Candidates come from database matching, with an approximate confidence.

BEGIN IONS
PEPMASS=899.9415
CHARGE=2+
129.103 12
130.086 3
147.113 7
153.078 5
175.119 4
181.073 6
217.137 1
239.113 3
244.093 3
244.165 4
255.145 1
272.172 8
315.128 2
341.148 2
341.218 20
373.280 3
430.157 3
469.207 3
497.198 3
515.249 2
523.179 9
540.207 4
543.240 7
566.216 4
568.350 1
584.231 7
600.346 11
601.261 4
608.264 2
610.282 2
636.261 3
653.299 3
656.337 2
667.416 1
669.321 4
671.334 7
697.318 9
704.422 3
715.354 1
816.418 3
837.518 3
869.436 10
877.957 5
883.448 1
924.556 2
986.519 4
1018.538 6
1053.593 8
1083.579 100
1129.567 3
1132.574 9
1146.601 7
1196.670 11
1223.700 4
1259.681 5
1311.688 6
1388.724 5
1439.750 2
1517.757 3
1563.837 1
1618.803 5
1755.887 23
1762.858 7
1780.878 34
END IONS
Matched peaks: 129.103 y1-H2O+ | 130.086 y1-NH3+ | 147.113 y1+ | 153.078 a1+ | 181.073 b1+ | 373.280 y3+ | 540.207 b4+ | 653.299 b5+ | 704.422 y6+ | 1018.538 y9+ | 1129.567 y10-NH3+ | 1146.601 y10+ | 1259.681 y11+ | 1388.724 y12+ | 1517.757 y13+ | 1618.803 y14+
Peptide matches:
  [+43.0058]-HTEEIQNEATTELLK [0.90]
Modifications: carbamylation on the N-terminus
Calculated monoisotopic mass: 1797.8745 Da
Error: -3.3 ppm
Matched intensity: 18%
Cleavages seen: 9 of 14
From protein: Gamma-interferon-inducible lysosomal thiol reductase (NEMVEDRAFT_v1g246231, A7SMR3)
Organism: Nematostella vectensis
Neutral mass: 1797.868 Da

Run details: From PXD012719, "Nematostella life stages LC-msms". Species sampled: Nematostella vectensis. The protein sample was treated with trypsin for digestion. Instrument = Q Exactive. Peaks come from MaxQuant's processed lists, in which most multiply charged fragments are given as 1+.